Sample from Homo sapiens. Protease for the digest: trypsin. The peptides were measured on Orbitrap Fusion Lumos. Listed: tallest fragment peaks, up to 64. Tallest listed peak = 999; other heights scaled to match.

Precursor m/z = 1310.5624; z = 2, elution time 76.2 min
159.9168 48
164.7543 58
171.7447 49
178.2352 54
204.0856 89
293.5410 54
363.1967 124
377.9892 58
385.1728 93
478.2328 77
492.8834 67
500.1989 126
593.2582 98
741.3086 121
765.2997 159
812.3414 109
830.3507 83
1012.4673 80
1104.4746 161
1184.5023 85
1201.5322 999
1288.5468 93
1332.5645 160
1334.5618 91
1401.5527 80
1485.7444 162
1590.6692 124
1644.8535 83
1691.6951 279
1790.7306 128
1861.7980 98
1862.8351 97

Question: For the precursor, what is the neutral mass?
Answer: The expression (m/z − 1.00728) × 2 evaluates to 2619.110 Da.

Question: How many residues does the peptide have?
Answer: A total of 25 residues.

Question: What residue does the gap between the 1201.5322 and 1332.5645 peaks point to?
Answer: gap=131.0323; residue=methionine (M); residue mass=131.0405

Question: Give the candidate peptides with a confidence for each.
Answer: PTADDTSAAVTEEMPPLEGDDDTSR [almost certain, 99%]

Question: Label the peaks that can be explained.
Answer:
363.1967 → y3
385.1728 → b4
478.2328 → y4
500.1989 → b5
593.2582 → y5
741.3086 → b8-H2O
765.2997 → y7
812.3414 → b9-H2O
830.3507 → b9
1012.4673 → b11-H2O
1104.4746 → y10
1184.5023 → y11-NH3
1201.5322 → y11
1288.5468 → b13
1332.5645 → y12
1590.6692 → y14
1691.6951 → y15
1861.7980 → y17

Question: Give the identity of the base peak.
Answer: The peak at m/z 1201.5322 belongs to y11, i.e. the last 11 residues (PPLEGDDDTSR), charge 1+.

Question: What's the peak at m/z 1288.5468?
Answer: The identity of the m/z 1288.5468 peak is b13: the first 13 residues (PTADDTSAAVTEE), charge 1+.

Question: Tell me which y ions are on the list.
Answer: y3, y4, y5, y7, y10, y11, y12, y14, y15 and y17.